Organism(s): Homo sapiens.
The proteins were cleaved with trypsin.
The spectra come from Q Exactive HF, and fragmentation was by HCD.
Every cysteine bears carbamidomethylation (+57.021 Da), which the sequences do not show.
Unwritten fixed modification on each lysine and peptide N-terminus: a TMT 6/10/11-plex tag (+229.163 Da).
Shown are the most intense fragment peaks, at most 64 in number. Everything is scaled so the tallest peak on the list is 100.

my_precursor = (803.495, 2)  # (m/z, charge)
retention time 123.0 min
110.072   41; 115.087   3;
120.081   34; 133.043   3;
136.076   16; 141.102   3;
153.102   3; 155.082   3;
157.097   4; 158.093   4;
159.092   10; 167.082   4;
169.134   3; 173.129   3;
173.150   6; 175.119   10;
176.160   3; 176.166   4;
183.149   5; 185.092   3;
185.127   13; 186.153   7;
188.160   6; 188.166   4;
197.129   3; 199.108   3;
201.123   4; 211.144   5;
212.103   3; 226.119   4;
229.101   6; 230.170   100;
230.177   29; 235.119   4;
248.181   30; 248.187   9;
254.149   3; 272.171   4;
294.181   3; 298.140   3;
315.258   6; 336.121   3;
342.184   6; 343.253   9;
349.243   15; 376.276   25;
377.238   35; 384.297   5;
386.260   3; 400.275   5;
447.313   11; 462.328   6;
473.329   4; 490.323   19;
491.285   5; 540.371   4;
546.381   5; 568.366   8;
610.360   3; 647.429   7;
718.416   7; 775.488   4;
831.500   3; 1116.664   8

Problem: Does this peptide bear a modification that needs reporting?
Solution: Nope.

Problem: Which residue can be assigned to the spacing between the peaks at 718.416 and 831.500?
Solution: For a gap of 113.084, the match is leucine or isoleucine (L/I), with residue mass 113.084.

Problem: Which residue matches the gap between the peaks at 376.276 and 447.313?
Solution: The two peaks differ by 71.037; this matches alanine (A), residue mass 71.037.

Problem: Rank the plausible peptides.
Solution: FLPMLQTVAK [99%]

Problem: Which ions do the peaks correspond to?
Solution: F immonium = 120.081; whole tag = 230.170; LPM internal = 342.184; a(1) = 349.243; y(1) = 376.276; b(1) = 377.238; y(2) = 447.313; a(2) = 462.328; b(2) = 490.323; y(3) = 546.381; y(4) = 647.429; b(4) = 718.416; y(5) = 775.488; b(5) = 831.500; y(8) = 1116.664

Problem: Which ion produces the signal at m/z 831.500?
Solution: m/z 831.500 is b(5): the first 5 residues (FLPML), charge 1+.

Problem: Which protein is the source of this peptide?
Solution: Myosin light polypeptide 6 (MYL6, P60660), residues 70 to 79.

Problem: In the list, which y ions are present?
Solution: y1, y2, y3, y4, y5 and y8.